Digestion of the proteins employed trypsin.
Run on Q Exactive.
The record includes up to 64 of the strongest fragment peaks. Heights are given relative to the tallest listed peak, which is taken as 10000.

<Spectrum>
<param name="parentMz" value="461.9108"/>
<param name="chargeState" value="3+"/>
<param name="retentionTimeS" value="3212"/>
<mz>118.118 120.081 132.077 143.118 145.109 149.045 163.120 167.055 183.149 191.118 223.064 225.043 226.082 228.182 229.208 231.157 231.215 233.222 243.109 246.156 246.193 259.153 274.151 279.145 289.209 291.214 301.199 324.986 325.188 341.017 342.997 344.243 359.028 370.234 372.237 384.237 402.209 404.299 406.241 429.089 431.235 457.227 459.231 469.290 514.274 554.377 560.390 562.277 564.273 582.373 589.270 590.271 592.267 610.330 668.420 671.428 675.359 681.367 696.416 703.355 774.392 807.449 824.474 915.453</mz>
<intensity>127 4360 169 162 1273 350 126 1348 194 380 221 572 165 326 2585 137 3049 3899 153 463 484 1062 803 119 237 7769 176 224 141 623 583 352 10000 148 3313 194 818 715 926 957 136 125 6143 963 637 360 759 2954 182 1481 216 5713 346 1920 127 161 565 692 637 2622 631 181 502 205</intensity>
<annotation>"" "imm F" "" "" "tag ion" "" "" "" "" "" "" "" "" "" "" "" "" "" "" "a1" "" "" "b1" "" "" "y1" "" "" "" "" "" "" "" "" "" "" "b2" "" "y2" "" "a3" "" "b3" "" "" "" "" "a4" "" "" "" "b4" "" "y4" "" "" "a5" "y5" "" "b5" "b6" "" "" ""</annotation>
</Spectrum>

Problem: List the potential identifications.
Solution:
1) [+144.1021]-EQGMLAFGDK[+144.1021], firm, 99%
Probable second peptide in the scan: [+144.1021]-NLPINQVGIK[+144.1021] [z=3] - 372.237 (b2), 404.299 (y2), 469.290 (b3), 560.390 (y4), 582.373 (b4), 696.416 (b5), 824.474 (b6)